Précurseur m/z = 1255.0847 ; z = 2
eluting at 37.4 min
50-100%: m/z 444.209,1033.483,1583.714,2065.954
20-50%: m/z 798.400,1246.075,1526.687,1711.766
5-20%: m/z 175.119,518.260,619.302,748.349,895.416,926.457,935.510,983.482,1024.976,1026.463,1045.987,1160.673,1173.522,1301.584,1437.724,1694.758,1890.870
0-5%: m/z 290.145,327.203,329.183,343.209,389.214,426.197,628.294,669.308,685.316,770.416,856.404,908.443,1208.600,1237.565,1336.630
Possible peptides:
1) KEADPSGIQGPQQFMFETEVDR (99%)
Modifications: none
Monoisotopic mass: 2508.1591 Da
Mass error: -1.7 ppm
Backbone bonds with an ion: 17 of 21
Measured neutral mass: 2508.155 Da
Stretches of unproven order: K1-A3, P5-S6, P11-Q12
Interpreted peaks: y1+ (175.119) | y2+ (290.145) | b3+ (329.183) | y3+ (389.214) | b4-H2O+ (426.197) | b4+ (444.209) | y4+ (518.260) | y5+ (619.302) | b6+ (628.294) | b7+ (685.316) | y6+ (748.349) | b8+ (798.400) | y7+ (895.416) | b9-H2O+ (908.443) | b9+ (926.457) | b10+ (983.482) | y18-NH3++ (1024.976) | y8+ (1026.463) | y18++ (1033.483) | y9+ (1173.522) | b12+ (1208.600) | parent-H2O++ (1246.075) | y10+ (1301.584) | y12+ (1526.687) | y13+ (1583.714) | y14-NH3+ (1694.758) | y14+ (1711.766) | b17+ (1890.870) | y18+ (2065.954)

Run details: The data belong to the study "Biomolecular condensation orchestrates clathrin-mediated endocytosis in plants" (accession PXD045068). Sample species: Arabidopsis thaliana. The sample: strain: PSB-D; material: cell suspension culture. Peptides were generated by digestion with trypsin. MS used: Q Exactive.